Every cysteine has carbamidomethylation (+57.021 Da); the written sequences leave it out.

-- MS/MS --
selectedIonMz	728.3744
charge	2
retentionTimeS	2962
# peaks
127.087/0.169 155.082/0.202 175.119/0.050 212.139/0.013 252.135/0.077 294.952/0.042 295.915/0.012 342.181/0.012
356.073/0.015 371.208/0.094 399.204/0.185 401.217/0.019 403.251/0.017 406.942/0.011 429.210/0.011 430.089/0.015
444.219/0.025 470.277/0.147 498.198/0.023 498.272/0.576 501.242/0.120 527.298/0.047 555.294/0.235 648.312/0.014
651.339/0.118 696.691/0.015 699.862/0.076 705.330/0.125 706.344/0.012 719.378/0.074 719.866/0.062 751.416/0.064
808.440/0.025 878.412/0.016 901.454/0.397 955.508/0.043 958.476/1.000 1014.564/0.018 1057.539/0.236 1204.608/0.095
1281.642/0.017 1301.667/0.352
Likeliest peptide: GPPFVGPVGFGPGDR, 99%
Modified residues: none
Chemical formula: C68H98N18O18
Theoretical neutral mass: 1454.7306 Da
Labelled peaks: 127.087 a2, 155.082 b2, 175.119 y1, 252.135 b3, 342.181 int PPF, 371.208 a4, 399.204 b4, 401.217 int PFVG, 444.219 y4, 470.277 a5, 498.272 b5, 501.242 y5, 527.298 a6, 555.294 b6, 648.312 y6, 651.339 y13++, 699.862 y14++, 705.330 y7, 719.866 precursor-NH3++, 751.416 b8, 808.440 b9, 901.454 y9, 955.508 b10, 958.476 y10, 1057.539 y11, 1204.608 y12, 1301.667 y13

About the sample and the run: Species sampled: Homo sapiens. How were the ions fragmented? By HCD.